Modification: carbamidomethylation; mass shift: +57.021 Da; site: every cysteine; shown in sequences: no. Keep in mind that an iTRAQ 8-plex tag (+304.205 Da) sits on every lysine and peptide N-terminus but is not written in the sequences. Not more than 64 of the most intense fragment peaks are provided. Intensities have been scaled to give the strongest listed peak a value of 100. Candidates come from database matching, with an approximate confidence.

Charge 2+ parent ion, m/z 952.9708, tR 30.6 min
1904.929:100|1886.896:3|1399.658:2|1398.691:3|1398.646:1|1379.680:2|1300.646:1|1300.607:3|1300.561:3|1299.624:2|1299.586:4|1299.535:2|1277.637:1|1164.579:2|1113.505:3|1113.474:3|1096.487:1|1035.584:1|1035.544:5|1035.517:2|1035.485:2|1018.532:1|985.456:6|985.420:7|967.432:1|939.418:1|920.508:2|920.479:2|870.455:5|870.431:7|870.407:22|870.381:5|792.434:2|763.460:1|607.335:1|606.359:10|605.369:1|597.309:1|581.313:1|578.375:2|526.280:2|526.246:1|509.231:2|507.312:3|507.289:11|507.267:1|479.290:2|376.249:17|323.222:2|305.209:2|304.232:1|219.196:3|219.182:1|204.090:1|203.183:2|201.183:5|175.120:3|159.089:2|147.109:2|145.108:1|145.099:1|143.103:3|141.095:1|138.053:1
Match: AMVWQN[Deamidated]SWAYSTR, 0.98
Mods: deamidation on N6; Formula: C79[13C]7H125N22[15N]O24S; Monoisotopic mass: 1903.9194 Da; Precursor error: +4.0 ppm; Share of listed intensity explained: 67%; Bonds covered: 9 of 12; Precursor neutral mass: 1903.927 Da
Labelled peaks:
159.089 immonium W
175.120 y(1)
376.249 b(1)
479.290 a(2)
507.289 b(2)
509.231 y(4)-NH3
578.375 a(3)
597.309 y(5)
606.359 b(3)
792.434 b(4)
870.407 y(7)
920.508 b(5)
967.432 y(8)-H2O
985.420 y(8)
1035.517 b(6)
1096.487 y(9)-NH3
1113.505 y(9)
1299.586 y(10)
1379.680 b(9)
1398.646 y(11)
1904.929 p

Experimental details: The analysed material came from Arachis hypogaea. Sample conditions: run type: fraction series; material: shell; extract: high-pH reversed-phase peptide fraction; itraq channels: mixed treatment conditions. Protein digestion was performed with trypsin. Acquisition instrument: TripleTOF 5600.